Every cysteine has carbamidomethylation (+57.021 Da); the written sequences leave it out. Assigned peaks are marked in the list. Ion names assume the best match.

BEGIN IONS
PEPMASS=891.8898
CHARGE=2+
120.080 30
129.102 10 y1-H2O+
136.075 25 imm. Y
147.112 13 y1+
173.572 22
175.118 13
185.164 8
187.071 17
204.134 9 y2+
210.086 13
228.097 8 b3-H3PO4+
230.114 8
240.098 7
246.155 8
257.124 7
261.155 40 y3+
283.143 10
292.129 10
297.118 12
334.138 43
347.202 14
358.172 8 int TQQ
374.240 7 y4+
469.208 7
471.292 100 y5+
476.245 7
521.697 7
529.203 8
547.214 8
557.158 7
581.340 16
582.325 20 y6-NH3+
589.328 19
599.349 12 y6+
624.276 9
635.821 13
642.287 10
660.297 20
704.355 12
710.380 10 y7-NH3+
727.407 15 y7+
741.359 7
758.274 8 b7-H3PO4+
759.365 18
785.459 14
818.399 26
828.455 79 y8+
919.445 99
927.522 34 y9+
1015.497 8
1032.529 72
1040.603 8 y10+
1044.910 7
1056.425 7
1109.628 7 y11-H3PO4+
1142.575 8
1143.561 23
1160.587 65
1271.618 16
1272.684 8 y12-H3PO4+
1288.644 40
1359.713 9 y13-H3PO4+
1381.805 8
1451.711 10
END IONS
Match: S(ph)TGSYS(ph)LVTQQPLGGK 50%; alternatively STGS(ph)YS(ph)LVTQQPLGGK 20%; alternatively ST(ph)GSYS(ph)LVTQQPLGGK 15%; alternatively S(ph)TGS(ph)YSLVTQQPLGGK 10%
These differ only in where the modification sits.
Observed mass: 1781.765 Da

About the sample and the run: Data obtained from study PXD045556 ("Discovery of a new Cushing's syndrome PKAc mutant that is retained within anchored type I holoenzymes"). Organisms in this study: Escherichia coli and Homo sapiens. Experimental condition: material: purified recombinant PKA catalytic subunit; genotype: PKAc W196G; method: nano-LC C18, Orbitrap Fusion, HCD DDA.